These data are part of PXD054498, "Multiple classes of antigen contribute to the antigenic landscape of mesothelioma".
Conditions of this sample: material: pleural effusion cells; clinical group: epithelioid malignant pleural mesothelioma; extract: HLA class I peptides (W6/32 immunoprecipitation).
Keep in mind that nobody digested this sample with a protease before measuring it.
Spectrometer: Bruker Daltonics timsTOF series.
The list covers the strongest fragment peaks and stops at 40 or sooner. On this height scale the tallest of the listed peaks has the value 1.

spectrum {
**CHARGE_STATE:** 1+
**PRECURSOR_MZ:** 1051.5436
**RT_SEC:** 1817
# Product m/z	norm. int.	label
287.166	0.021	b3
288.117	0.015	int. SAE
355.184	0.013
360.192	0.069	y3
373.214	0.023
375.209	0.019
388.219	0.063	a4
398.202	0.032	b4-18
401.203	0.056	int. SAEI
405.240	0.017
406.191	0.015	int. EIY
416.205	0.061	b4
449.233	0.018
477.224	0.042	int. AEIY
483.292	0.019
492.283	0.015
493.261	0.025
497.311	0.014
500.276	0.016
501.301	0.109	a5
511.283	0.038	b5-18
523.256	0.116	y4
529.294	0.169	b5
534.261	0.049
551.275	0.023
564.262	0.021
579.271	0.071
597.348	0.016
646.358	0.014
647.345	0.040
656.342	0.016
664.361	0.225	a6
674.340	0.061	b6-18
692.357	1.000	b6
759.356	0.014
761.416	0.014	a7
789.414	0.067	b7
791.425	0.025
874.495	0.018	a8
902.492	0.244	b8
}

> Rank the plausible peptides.
KSAEIYPIM
Estimated confidence: 0.99

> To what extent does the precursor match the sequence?
Using the theoretical m/z of 1051.5492, one obtains an error of -5.4 ppm.

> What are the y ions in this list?
y3 and y4.

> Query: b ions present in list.
b3, b4, b5, b6, b7 and b8.